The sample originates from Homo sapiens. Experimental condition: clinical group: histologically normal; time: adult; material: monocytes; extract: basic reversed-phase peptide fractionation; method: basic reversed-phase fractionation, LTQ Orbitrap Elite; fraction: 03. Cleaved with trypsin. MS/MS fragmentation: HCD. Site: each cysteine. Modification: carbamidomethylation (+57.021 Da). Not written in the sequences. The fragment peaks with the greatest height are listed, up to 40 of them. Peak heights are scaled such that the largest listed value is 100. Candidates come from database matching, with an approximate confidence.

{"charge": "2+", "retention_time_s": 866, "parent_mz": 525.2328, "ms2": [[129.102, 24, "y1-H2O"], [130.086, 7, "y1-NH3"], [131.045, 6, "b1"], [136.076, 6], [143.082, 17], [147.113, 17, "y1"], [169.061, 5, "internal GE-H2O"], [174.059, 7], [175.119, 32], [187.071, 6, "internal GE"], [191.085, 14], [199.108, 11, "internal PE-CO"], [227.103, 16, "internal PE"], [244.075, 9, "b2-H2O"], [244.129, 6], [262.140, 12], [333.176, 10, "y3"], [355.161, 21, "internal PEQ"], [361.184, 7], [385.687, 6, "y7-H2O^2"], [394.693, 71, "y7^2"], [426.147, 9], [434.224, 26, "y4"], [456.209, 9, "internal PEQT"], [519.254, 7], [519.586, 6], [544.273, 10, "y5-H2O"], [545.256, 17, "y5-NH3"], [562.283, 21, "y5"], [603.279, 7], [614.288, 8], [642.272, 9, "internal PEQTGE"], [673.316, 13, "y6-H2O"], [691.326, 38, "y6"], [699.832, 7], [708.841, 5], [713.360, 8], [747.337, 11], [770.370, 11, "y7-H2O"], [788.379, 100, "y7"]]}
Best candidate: (carb)-SMPEQTGEK (confidence 99%)
PTMs: carbamylation on the N-terminus | Elemental formula: C41H68N12O18S | Theoretical neutral mass: 1048.4495 Da | Precursor error: +1.4 ppm | Intensity explained: 73% | Backbone bonds with an ion: 7 of 8 | Protein: Large ribosomal subunit protein eL30 (RPL30, P62888) | Residues whose order the peaks leave open: G7-E8